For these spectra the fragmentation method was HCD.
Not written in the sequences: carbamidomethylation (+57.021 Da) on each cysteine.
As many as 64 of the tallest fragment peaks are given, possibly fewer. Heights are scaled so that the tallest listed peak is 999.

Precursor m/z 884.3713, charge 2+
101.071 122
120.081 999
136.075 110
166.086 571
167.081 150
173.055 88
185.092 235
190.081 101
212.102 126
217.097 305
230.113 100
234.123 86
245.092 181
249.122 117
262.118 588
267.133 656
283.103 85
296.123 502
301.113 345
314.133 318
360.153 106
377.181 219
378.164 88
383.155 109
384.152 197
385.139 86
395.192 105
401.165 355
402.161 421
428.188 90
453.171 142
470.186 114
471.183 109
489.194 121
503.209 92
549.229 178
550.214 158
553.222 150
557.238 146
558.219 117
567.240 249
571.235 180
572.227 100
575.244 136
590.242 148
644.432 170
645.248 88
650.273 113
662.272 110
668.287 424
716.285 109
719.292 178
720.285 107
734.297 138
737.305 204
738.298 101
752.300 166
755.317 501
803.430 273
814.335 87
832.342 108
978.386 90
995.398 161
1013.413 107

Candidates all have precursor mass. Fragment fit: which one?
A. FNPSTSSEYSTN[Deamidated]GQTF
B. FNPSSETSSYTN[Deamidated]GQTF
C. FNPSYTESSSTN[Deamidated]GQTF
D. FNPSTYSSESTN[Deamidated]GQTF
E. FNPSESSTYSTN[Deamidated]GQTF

It is E, FNPSESSTYSTN[Deamidated]GQTF.

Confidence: secure
Peak assignments:
imm Q	101.071
imm F	120.081
imm Y	136.075
y1	166.086
int(PS-H2O)	167.081
int(N[Deamidated]G)	173.055
int(PS)	185.092
int(NP)	212.102
int(QT)	230.113
a2	234.123
b2-NH3	245.092
y2-H2O	249.122
b2	262.118
y2	267.133
int(PSE-H2O)	296.123
int(N[Deamidated]GQ)	301.113
int(PSE)	314.133
y3-H2O	377.181
y3-NH3	378.164
y3	395.192
int(PSES)	401.165
int(TN[Deamidated]GQ)	402.161
b4-H2O	428.188
y5-H2O	549.229
y5-NH3	550.214
b5-H2O	557.238
b5-NH3	558.219
y5	567.240
b5	575.244
b6-NH3	645.248
y6-H2O	650.273
b6	662.272
y6	668.287
y7-H2O	737.305
y7-NH3	738.298
y7	755.317
b8-H2O	832.342
b9-H2O	995.398
b9	1013.413